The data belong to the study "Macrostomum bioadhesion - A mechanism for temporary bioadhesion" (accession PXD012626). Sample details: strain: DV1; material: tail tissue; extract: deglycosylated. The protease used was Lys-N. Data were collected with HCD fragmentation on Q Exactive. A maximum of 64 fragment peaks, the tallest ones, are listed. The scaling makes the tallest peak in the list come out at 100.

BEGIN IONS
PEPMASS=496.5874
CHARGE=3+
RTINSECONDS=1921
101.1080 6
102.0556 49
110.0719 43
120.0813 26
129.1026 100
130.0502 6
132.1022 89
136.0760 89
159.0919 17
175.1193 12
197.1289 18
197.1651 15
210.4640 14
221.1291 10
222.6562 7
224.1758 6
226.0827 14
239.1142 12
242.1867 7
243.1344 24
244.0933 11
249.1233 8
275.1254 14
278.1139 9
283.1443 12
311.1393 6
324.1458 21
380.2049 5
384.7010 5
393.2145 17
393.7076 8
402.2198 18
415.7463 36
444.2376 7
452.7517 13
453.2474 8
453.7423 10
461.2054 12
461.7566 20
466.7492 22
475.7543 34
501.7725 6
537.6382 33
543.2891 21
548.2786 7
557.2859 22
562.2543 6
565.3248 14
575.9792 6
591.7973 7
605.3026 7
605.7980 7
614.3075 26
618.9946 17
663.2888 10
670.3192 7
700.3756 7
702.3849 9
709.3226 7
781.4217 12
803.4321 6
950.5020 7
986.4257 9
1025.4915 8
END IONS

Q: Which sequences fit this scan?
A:
* KIWHHTFYNEL, confident

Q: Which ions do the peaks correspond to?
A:
mz,ion
132.1022,y1
242.1867,b2
565.3248,b4
702.3849,b5
803.4321,b6
402.2198,b6++
950.5020,b7
475.7543,b7++
557.2859,b8++
614.3075,b9++
243.1344,y2-H2O
224.1758,b2-H2O
393.2145,b6-H2O++
393.7076,b6-NH3++
466.7492,b7-H2O++
548.2786,b8-H2O++
605.3026,b9-H2O++
605.7980,b9-NH3++
670.3192,b10-NH3++
101.1080,a1
221.1291,internal TF-CO
226.0827,internal NE-H2O
239.1142,internal HT
244.0933,internal NE
249.1233,internal TF
275.1254,internal HH
278.1139,internal YN
283.1443,internal FY-CO
311.1393,internal FY
324.1458,internal WH
461.2054,internal WHH
562.2543,internal WHHT
102.0556,immonium E
110.0719,immonium H
120.0813,immonium F
136.0760,immonium Y
159.0919,immonium W

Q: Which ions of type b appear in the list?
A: b2, b4, b5, b6, b7, b8 and b9.